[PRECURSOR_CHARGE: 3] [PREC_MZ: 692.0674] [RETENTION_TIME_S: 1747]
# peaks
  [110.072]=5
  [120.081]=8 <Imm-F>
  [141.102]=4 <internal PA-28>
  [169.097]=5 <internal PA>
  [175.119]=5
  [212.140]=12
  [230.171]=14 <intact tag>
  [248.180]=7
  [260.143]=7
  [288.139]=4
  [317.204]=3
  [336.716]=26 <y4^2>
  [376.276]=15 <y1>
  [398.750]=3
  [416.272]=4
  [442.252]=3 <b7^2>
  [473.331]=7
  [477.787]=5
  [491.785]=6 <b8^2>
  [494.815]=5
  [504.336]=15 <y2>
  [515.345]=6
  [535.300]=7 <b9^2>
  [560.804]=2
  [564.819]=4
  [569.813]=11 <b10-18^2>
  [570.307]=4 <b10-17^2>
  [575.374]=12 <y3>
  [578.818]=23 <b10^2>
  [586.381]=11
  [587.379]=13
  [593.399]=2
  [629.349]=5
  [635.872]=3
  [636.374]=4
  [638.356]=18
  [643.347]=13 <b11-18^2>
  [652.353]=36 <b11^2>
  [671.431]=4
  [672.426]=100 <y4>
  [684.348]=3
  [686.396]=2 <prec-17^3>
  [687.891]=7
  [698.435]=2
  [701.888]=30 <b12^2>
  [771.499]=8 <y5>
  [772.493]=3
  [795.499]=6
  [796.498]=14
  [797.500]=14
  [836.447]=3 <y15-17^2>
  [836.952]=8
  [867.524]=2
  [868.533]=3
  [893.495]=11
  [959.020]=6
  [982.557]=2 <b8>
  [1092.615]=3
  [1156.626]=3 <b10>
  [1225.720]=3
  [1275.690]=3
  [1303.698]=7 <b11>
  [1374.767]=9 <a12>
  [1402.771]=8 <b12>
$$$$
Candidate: (tmt)-RPASGQGVSSFVPAQK(tmt) [99%]
Elemental formula: C86[13C]8H154N24[15N]2O26
Theoretical neutral mass: 2073.1737 Da
Precursor neutral mass: 2073.180 Da
Residues the ladder does not order: R1-G7

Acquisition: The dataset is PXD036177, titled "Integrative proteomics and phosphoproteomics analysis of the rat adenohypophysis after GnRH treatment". Species: Rattus norvegicus. The sample: material: adenohypophysis; multiplexed conditions: negative control and GnRH (gonadorelin) treated. Digest: trypsin. Fragmentation by HCD; spectra measured on Q Exactive HF.